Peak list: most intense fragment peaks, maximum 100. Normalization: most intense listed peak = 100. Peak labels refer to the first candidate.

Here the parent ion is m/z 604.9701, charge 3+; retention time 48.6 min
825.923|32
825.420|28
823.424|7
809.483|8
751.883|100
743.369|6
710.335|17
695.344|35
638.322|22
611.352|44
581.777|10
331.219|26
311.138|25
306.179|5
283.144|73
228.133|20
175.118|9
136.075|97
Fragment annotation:
| m/z | ion |
|---|---|
| 175.118 | y1+ +R |
| 331.219 | y2+ +R |
| 581.777 | y9++ |
| 638.322 | y10++ +L |
| 695.344 | y11++ +N |
| 751.883 | y12++ +L |
| 825.420 | y13++ +F |
| 311.138 | b2+ +YF |
| 743.369 | y12-NH3++ |
| 283.144 | a2+ |
| 228.133 | int(LN) |
| 136.075 | immonium Y |
| 825.923 | y13++ 13C |
Match: YFLNLVLMDEEDRR (confidence 99%)
Modifications: none; Elemental formula: C80H125N21O25S; Theoretical neutral mass: 1811.8876 Da; Mass error: +0.5 ppm; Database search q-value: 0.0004; Protein: Vacuolar protein sorting-associated protein 26 (NEZAVI_LOCUS1060, A0A9P0E798); Protein positions: 270-283; Taxon: Nezara viridula

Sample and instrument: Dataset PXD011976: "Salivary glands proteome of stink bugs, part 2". Derived from Nezara viridula. Conditions of this sample: material: salivary glands; sex and stage: mature female; extract: soluble protein extract, trypsin digest. Proteins were proteolysed with trypsin. The measurements were made on Q Exactive Plus.